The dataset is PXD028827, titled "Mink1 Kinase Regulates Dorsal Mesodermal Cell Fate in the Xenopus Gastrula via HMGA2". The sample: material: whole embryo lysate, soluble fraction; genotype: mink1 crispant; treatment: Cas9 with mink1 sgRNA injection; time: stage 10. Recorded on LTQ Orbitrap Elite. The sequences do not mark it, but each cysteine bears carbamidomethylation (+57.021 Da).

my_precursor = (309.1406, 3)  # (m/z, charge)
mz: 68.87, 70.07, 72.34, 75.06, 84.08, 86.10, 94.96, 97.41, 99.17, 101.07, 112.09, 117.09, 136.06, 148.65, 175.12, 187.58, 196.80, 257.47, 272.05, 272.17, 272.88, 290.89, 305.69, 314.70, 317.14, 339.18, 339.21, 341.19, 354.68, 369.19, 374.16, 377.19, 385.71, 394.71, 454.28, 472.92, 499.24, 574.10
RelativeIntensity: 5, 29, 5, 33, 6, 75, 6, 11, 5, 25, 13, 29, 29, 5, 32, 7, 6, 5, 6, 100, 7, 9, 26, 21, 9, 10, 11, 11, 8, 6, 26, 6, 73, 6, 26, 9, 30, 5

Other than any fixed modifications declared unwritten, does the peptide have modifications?
Yes. Modification(s): phosphorylation on S5.

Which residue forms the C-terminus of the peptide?
That is arginine (R).

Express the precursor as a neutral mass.
Evaluating 3 × (m/z − 1.00728) gives 924.400 Da.

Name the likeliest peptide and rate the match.
GCRLS(ph)PR
Confidence: 99%

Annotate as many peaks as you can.
mz,ion
272.17,y2
86.10,L/I immonium
385.71,y6-H3PO4²⁺
175.12,y1
70.07,P immonium
454.28,y4-H3PO4
374.16,b3
305.69,y5-H3PO4²⁺
112.09,R-NH3 immonium
341.19,y3-H3PO4
317.14,internal-CR
354.68,y5²⁺
187.58,b3²⁺

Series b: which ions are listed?
b3.

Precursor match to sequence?
theoretical_mz=309.1406; error=-0.1 ppm.